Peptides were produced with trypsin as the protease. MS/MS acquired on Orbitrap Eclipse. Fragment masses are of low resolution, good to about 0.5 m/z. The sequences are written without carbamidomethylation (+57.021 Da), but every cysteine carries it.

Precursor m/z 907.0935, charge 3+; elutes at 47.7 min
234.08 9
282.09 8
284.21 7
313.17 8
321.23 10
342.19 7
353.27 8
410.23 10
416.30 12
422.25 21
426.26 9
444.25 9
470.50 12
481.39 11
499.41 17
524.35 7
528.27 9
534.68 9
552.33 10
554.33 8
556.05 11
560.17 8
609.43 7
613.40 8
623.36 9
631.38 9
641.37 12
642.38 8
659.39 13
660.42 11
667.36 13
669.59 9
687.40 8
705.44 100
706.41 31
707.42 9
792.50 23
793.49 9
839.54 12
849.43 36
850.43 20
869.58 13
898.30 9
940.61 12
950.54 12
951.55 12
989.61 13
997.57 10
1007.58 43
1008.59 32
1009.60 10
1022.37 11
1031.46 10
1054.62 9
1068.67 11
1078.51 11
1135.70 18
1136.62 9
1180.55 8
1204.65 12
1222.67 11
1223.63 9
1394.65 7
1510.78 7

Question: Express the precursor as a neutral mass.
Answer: Subtract 1.00728 from the m/z and multiply the result by 3: 2718.259 Da.

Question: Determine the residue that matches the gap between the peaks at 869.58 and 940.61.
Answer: Difference 71.03, in line with alanine (A) (residue mass 71.04).

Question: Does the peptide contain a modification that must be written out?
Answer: None to report.

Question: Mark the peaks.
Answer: 321.23 y3, 353.27 y7++, 416.30 a5, 422.25 y4, 444.25 b5, 641.37 b8-H2O, 659.39 b8, 669.59 y15++, 687.40 y7-H2O, 705.44 y7, 706.41 y7 isotope, 792.50 y8, 793.49 y8 isotope, 849.43 y9, 850.43 y9 isotope, 869.58 b10, 940.61 b11, 950.54 y10, 989.61 y11-H2O, 997.57 b12, 1007.58 y11, 1008.59 y11 isotope, 1031.46 y24++, 1068.67 b13, 1078.51 y12, 1135.70 y13, 1136.62 y13 isotope, 1204.65 y14-H2O, 1222.67 y14, 1223.63 y14 isotope, 1394.65 y16

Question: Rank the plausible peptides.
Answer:
1. LSSGVSGAPLAGAAADGDSGAGTGSPGETSSK, 0.99

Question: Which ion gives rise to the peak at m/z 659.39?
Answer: Peak m/z 659.39 -> b8: the first 8 residues (LSSGVSGA), charge 1+.